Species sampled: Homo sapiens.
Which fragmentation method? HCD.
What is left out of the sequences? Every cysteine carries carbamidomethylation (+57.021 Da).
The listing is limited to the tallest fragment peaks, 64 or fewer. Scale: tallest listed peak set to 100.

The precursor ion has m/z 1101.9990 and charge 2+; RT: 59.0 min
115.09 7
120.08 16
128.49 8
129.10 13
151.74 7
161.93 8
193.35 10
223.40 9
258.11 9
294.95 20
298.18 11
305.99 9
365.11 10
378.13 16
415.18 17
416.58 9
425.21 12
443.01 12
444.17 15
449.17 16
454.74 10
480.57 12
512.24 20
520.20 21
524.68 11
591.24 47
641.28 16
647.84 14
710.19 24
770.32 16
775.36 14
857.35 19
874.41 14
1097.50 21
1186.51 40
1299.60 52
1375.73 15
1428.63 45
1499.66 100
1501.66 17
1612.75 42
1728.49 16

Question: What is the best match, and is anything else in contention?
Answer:
1) AAFDDAIAELDTLSEESYKD: high, 99%

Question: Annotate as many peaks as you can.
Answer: 425.21 [y3 +YKD], 512.24 [y4 +S], 641.28 [y5 +E], 770.32 [y6 +E], 857.35 [y7 +S], 1186.51 [y10 +DTL], 1299.60 [y11 +L], 1428.63 [y12 +E], 1499.66 [y13 +A], 1612.75 [y14 +I], 520.20 [b5], 591.24 [b6 +A], 775.36 [b8 +IA], 115.09 [a2], 378.13 [internal FDD], 415.18 [internal DDAI], 449.17 [internal AFDD], 120.08 [Imm-F]

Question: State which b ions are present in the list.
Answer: b5, b6 and b8.

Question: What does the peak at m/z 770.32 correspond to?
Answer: What appears at m/z 770.32 is y6, namely the last 6 residues (EESYKD), charge 1+.